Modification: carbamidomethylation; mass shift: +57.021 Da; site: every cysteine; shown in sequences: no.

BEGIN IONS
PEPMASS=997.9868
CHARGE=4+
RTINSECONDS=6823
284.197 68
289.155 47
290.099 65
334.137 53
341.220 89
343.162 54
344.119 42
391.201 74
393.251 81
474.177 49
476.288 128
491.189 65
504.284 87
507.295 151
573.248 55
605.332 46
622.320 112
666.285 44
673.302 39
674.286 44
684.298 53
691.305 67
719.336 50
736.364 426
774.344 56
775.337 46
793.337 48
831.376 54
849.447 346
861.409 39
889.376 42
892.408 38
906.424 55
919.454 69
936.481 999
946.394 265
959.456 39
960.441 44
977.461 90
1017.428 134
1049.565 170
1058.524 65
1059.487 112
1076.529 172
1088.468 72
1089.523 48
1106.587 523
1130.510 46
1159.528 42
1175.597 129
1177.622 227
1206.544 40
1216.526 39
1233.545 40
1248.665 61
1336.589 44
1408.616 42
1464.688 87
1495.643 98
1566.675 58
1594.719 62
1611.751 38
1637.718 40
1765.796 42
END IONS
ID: GILGYTEDQVVSSDFIGDSHSSIFDAAAGISLNDNFVK
Assignment confidence: 99%
Calculated monoisotopic mass: 3987.9014 Da
Explained intensity: 69%
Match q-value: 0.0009
Observed mass: 3987.918 Da
Identified fragments: 284.20 b3; 290.10 internal SSD; 341.22 b4; 343.16 internal DQV; 344.12 internal NDN; 393.25 y3; 476.29 a5; 491.19 internal NDNF; 504.28 b5; 507.30 y4; 605.33 b6; 622.32 y5; 719.34 y6-NH3; 736.36 y6; 849.45 y7; 919.45 y8-NH3; 936.48 y8; 959.46 b9-H2O; 960.44 b9-NH3; 977.46 b9; 1049.57 y9; 1058.52 b10-H2O; 1076.53 b10; 1106.59 y10; 1175.60 b11; 1177.62 y11; 1248.67 y12; 1464.69 b14; 1594.72 b15-NH3; 1611.75 b15

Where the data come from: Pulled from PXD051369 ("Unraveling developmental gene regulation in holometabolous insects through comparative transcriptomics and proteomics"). The sample under study is from Bombyx mori. Experimental condition: material: whole animal; time: egg, freshly laid (white); stage: egg. Digestion was done with trypsin. Instrument used: Orbitrap Exploris 480. Fragmentation used: HCD.